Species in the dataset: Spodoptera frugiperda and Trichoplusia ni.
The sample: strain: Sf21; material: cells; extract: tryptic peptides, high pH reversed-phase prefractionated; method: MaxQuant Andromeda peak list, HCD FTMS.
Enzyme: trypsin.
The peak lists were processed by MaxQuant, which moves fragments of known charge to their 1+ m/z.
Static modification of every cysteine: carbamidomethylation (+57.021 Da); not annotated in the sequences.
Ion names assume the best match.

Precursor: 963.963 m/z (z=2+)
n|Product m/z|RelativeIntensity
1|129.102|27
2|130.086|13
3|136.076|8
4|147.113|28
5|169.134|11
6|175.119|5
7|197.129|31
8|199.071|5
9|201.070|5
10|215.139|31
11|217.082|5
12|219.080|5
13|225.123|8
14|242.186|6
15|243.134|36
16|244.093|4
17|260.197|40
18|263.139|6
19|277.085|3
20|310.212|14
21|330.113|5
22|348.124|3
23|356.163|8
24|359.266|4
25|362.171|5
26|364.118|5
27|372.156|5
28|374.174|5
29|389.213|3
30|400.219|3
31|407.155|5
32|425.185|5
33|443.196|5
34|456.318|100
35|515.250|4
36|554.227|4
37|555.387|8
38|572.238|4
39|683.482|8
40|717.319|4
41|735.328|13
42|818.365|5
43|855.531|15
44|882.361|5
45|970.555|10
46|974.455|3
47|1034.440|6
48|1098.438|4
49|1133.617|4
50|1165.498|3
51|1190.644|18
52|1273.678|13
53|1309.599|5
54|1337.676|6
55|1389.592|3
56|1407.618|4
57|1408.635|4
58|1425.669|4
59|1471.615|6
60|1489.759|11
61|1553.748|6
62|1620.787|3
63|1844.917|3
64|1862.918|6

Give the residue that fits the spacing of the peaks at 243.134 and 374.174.
For a gap of 131.040, the match is methionine (M), with residue mass 131.040.

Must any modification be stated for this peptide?
Yes, the peptide bears oxidation on M6.

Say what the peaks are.
147.11 -> y1+, 260.20 -> y2+, 359.27 -> y3+, 456.32 -> y4+, 555.39 -> y5+, 683.48 -> y6+, 855.53 -> y8+, 970.56 -> y9+, 1133.62 -> y10+, 1190.64 -> y11+, 1337.68 -> y12+, 1553.75 -> y14+, 243.13 -> b2+, 374.17 -> b3+, 1471.62 -> b13+, 129.10 -> y1-H2O+, 130.09 -> y1-NH3+, 242.19 -> y2-H2O+, 1273.68 -> y12-CH4SO+, 1489.76 -> y14-CH4SO+, 1620.79 -> y15-CH4SO+, 225.12 -> b2-H2O+, 356.16 -> b3-H2O+, 443.20 -> b4-H2O+, 572.24 -> b5-H2O+, 1407.62 -> b13-CH4SO+, 215.14 -> a2+, 169.13 -> int VP-CO, 197.13 -> int VP, 199.07 -> int SE-H2O, 201.07 -> int MS-H2O, 217.08 -> int SE, 219.08 -> int MS, 277.09 -> int EM(+15.99), 310.21 -> int PVI, 330.11 -> int MSE-H2O, 348.12 -> int MSE, 364.12 -> int SEM(+15.99), 400.22 -> int GDKV, 136.08 -> Y immonium

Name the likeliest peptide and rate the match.
ELMSEM(+15.99)GYDGDKVPVIK
Certainty: 0.99